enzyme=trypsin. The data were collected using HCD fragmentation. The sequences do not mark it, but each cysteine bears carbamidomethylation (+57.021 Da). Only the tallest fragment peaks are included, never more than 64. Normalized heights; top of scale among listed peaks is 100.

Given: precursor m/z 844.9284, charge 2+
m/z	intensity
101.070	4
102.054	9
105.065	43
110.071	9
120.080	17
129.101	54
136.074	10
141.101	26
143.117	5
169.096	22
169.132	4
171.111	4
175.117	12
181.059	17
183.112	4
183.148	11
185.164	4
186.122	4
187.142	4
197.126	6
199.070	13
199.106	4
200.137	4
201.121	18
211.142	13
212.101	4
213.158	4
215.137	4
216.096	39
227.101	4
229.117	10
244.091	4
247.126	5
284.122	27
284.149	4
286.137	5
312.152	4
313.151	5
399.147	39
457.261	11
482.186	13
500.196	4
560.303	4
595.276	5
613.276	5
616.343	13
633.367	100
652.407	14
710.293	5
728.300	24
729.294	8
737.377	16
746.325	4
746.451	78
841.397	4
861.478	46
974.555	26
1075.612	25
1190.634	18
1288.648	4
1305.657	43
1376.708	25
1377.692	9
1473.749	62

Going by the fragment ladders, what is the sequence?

A neutral mass of 1687.842 Da follows from the precursor at m/z 844.9284 with charge 2+.

y series, C-terminal residue first, counted from water plus a proton (19.018):
y1 175.117: +156.099 = R
y? 633.367: +458.250 = a stretch of undetermined residues
y? 746.451: +113.084 = L/I
y? 861.478: +115.027 = D
y? 974.555: +113.077 = L/I
y? 1075.612: +101.057 = T
y? 1190.634: +115.022 = D
y? 1305.657: +115.023 = D
y? 1376.708: +71.051 = A
y? 1473.749: +97.041 = P
Remaining mass between the last y ion and MH+: 215.10 = a gap, perhaps N + T, or Q + S

For the b series, read from the N-terminus and start from a proton (1.007):
b2 216.096: +215.089 = a gap, perhaps N + T, or Q + S
b3 313.151: +97.055 = P

Putting the steps together: [215.089 Da]PADDTLDL[458.250 Da]R. This is not a full sequence. I and L are not distinguished.

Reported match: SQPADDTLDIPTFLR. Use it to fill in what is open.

215.089 = SQ (calculated 215.091)
458.250 = PTFL (calculated 458.253)
Peptide mass: 1687.842 Da (calculated).

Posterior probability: 99%
Peak identities: imm Q at 101.07; imm F at 120.08; internal-PA-28 at 141.10; internal-PA at 169.10; internal-PT-28 at 171.11; y1 at 175.12; internal-IP-28 at 183.15; internal-TL-28 at 187.14; internal-TL-18 at 197.13; b2-17 at 199.07; internal-PT at 199.11; internal-LD-28 at 201.12; internal-IP at 211.14; internal-TL at 215.14; b2 at 216.10; internal-LD at 229.12; internal-PAD at 284.12; b3 at 313.15; internal-PADD at 399.15; b5-17 at 482.19; internal-PADDT at 500.20; internal-PADDTL at 613.28; y5-17 at 616.34; y5 at 633.37; y13^2+ at 737.38; y6 at 746.45; y7 at 861.48; y8 at 974.56; y9 at 1075.61; y10 at 1190.63; y11 at 1305.66; y12 at 1376.71; y13 at 1473.75